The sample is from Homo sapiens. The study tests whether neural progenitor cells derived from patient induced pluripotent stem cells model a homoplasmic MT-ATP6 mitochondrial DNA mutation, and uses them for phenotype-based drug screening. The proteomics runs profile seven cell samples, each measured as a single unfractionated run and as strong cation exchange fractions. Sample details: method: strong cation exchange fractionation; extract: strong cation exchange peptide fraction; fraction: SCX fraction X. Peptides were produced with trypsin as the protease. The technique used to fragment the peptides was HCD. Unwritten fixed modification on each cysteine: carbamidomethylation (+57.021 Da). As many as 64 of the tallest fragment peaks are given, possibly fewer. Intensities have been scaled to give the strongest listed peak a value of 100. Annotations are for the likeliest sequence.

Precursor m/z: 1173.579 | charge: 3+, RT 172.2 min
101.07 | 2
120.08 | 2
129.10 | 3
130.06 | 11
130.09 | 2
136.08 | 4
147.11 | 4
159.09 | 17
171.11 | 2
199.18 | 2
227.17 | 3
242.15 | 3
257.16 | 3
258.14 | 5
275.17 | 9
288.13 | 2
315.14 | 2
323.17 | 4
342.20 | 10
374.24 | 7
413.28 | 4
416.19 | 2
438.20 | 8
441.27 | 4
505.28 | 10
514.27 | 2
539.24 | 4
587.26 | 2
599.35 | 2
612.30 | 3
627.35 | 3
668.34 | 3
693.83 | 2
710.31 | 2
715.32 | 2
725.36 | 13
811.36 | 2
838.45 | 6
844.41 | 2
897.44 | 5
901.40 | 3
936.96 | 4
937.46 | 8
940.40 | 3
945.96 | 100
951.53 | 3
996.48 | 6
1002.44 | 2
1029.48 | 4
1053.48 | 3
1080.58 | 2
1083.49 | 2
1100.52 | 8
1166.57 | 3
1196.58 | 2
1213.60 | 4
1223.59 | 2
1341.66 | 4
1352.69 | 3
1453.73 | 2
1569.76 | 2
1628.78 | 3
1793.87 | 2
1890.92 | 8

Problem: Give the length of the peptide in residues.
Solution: A total of 31 residues.

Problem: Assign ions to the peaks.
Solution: y1 at 147.11, y2 at 275.17, y3 at 374.24, y4 at 505.28, y5 at 668.34, y6 at 725.36, y7 at 838.45, y8 at 951.53, y9 at 1080.58, y12 at 1352.69, y13 at 1453.73, y16 at 1793.87, y16(2+) at 897.44, y17 at 1890.92, y17(2+) at 945.96, y18(2+) at 996.48, b2 at 227.17, b3 at 342.20, b4 at 441.27, b5 at 627.35, b7 at 844.41, b9 at 1029.48, b10 at 1100.52, b11 at 1213.60, b12 at 1341.66, b14 at 1628.78, y1-H2O at 129.10, y1-NH3 at 130.09, y2-H2O at 257.16, y2-NH3 at 258.14, y17-H2O(2+) at 936.96, y17-NH3(2+) at 937.46, b10-NH3 at 1083.49, b11-NH3 at 1196.58, a2 at 199.18, a4 at 413.28, a5 at 599.35, internal-LG at 171.11, internal-LQ at 242.15, internal-WT at 288.13, internal-QW at 315.14, internal-PPQ at 323.17, internal-QWT at 416.19, internal-PPQD at 438.20, internal-LDVW at 514.27, internal-PPQDT at 539.24, Imm-Q at 101.07, Imm-Y at 136.08, Imm-W at 159.09

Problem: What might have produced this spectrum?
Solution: LLDVWGCNAALQWTPPQDTGNTELLGYMVQK
How sure: very high
Competing matches: none found